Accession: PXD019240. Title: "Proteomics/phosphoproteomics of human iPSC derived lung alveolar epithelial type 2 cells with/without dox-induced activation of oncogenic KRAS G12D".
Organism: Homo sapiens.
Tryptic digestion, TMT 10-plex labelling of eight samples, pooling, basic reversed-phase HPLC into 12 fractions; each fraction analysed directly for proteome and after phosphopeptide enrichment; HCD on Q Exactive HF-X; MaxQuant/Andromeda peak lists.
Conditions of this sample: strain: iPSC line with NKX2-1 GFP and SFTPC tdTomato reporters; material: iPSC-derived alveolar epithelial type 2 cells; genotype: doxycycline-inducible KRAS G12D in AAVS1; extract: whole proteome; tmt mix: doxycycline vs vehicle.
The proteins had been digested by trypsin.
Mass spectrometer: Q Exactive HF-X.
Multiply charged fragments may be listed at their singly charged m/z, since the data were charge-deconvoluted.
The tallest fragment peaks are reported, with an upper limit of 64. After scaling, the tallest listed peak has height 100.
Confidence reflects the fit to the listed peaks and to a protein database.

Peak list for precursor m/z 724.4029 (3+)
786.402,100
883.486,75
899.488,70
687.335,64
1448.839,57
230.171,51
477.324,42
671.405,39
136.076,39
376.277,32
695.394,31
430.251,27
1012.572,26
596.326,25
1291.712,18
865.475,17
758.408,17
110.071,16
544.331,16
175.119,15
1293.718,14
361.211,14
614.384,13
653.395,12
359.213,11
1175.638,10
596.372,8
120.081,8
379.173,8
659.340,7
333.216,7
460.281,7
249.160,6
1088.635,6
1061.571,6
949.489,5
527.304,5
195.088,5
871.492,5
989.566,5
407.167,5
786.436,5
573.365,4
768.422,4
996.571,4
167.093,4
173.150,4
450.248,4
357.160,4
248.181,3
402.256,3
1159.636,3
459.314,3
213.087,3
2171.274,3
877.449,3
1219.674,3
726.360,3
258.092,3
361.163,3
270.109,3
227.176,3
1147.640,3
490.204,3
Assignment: (+229.16)-EAPC(+57.02)VLIYIPDGHTK(+229.16) [99%]
Mods: a TMT 6/10/11-plex tag on the N-terminus, carbamidomethylation on C4 and a TMT 6/10/11-plex tag on K15; Formula: C93[13C]8H161N21[15N]2O27S; Precursor mass error: +0.3 ppm; Cleavages seen: 14 of 14; Protein: Bifunctional glutamate/proline--tRNA ligase (EPRS1, P07814); Position in protein: 694-708
Labelled peaks: 110.071: imm. H; 136.076: imm. Y; 167.093: int(GH-CO); 195.088: int(GH); 213.087: int(PD); 227.176: int(LI); 230.171: tag ion; 258.092: int(PC(+57.02)); 270.109: int(PDG); 357.160: int(PC(+57.02)V); 359.213: b1; 376.277: y1; 402.256: a2; 407.167: int(PDGH); 430.251: b2; 459.314: y2-H2O; 477.324: y2; 527.304: b3; 596.372: y3-H2O; 614.384: y3; 653.395: y4-H2O; 659.340: a4; 671.405: y4; 687.335: b4; 758.408: a5; 768.422: y5-H2O; 786.402: b5; 786.436: y5; 865.475: y6-H2O; 871.492: a6; 883.486: y6; 899.488: b6; 996.571: y7; 1012.572: b7; 1147.640: a8; 1159.636: y8; 1175.638: b8